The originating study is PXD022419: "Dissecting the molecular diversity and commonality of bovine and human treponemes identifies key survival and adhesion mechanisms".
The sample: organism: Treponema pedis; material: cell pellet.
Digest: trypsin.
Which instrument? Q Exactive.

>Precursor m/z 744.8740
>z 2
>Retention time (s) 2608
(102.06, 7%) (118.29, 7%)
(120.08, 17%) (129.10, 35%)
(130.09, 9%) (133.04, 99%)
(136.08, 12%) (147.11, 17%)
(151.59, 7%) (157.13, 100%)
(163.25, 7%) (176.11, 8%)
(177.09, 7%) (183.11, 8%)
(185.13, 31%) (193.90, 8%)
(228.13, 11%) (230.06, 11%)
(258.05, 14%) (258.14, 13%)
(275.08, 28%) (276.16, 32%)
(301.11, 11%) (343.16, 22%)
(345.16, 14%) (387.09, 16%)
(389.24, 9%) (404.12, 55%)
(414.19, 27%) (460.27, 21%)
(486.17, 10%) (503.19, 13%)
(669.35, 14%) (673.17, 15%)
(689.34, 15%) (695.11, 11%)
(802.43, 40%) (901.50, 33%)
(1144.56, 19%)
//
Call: AIC[+57.0215]NEVLNDAIEK, probability 99%
Monoisotopic mass: 1487.7290 Da; Mass error: +3.0 ppm; Share of listed intensity explained: 73%; Bond coverage: 9 of 12; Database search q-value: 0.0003; Precursor neutral mass: 1487.733 Da; Order not fixed by the main ion series: A1-I2, N4-E5, N8-D9
Annotated peaks: 147.11 = y1 +K | 276.16 = y2 +E | 389.24 = y3 +I | 460.27 = y4 +A | 689.34 = y6 +ND | 802.43 = y7 +L | 901.50 = y8 +V | 185.13 = b2 +AI | 345.16 = b3 +C[+57.0215] | 129.10 = y1-H2O | 130.09 = y1-NH3 | 258.14 = y2-H2O | 157.13 = a2 | 228.13 = int(LN) | 275.08 = int(C[+57.0215]N) | 343.16 = int(NEV) | 404.12 = int(C[+57.0215]NE) | 503.19 = int(C[+57.0215]NEV) | 102.06 = E immonium | 133.04 = C(cam) immonium